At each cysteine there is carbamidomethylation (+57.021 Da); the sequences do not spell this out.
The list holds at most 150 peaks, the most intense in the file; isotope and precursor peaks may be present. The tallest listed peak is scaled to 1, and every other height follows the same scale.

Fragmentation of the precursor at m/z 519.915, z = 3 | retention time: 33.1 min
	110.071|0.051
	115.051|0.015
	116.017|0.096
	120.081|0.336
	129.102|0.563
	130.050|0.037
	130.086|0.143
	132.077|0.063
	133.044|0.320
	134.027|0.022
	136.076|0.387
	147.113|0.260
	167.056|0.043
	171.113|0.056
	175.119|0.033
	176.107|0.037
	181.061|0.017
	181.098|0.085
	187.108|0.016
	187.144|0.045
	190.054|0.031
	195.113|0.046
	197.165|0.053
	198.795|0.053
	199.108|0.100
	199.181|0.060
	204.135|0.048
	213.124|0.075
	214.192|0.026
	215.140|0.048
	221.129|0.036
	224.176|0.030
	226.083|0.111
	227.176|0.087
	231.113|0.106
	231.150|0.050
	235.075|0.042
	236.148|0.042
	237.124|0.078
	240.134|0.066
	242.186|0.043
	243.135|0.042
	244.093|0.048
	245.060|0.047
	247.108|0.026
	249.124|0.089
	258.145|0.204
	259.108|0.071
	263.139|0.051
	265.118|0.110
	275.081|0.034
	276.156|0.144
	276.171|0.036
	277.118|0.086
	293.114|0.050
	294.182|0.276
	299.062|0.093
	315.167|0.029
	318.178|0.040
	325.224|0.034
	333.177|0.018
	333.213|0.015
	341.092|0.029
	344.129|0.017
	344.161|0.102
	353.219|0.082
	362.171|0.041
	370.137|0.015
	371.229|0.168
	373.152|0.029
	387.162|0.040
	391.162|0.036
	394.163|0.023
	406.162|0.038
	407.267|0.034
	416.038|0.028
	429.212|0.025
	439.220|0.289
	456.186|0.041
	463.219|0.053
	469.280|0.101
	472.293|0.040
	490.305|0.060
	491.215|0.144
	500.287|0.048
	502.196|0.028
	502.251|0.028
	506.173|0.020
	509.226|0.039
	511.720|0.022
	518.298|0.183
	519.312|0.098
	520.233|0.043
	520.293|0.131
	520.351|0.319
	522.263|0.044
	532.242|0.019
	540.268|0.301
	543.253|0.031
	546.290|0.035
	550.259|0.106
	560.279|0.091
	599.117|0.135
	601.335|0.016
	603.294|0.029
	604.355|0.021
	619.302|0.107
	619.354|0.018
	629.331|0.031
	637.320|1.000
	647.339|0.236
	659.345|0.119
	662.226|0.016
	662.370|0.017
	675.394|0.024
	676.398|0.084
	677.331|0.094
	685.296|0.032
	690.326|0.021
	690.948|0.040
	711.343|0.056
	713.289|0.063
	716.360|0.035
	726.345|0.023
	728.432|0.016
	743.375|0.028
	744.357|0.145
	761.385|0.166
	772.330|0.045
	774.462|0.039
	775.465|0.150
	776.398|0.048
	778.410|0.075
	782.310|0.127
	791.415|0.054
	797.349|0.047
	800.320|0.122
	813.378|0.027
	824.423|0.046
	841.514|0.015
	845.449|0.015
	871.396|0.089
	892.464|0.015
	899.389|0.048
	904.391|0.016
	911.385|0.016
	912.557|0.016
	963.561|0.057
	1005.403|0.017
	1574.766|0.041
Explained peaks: 147.113 -> y1 +K, 276.156 -> y2 +E, 439.220 -> y3 +Y, 540.268 -> y4 +T, 637.320 -> y5 +P, 797.349 -> y6 +C, 911.385 -> y7 +N, 242.186 -> b2 +KI, 371.229 -> b3 +E, 518.298 -> b4 +F, 647.339 -> b5 +E, 761.385 -> b6 +N, 129.102 -> y1-H2O, 130.086 -> y1-NH3, 258.145 -> y2-H2O, 511.720 -> y8-H2O++, 224.176 -> b2-H2O, 353.219 -> b3-H2O, 500.287 -> b4-H2O, 629.331 -> b5-H2O, 315.167 -> b5-H2O++, 743.375 -> b6-H2O, 744.357 -> b6-NH3, 904.391 -> b7-NH3, 214.192 -> a2, 490.305 -> a4, 171.113 -> PT-CO internal, 181.098 -> PT-H2O internal, 199.108 -> PT internal, 215.140 -> IE-CO internal, 226.083 -> EN-H2O internal, 237.124 -> TY-CO internal, 243.135 -> IE internal, 244.093 -> EN internal, 247.108 -> TY-H2O internal, 249.124 -> EF-CO internal, 259.108 -> EF-H2O internal, 265.118 -> TY internal, 275.081 -> NC internal, 277.118 -> EF internal, 293.114 -> YE internal, 344.161 -> PTY-H2O internal, 362.171 -> PTY internal, 373.152 -> FEN-H2O internal, 391.162 -> FEN internal, 394.163 -> TYE internal, 406.162 -> EFE internal, 491.215 -> PTYE internal, 120.081 -> immonium F, 133.044 -> immonium C(cam), 136.076 -> immonium Y
Ranked matches:
1. KIEFENCPTYEK	firm, 99%
Modifications: only the fixed ones; Chemical formula: C69H104N16O23S; Calculated mass: 1556.7181 Da; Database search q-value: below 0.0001; Measured neutral mass: 1556.723 Da; Order not shown by the fragments: K1-I2

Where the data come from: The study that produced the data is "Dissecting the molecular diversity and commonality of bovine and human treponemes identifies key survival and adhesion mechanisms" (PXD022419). The proteins had been digested by trypsin. What were the spectra measured on? Q Exactive.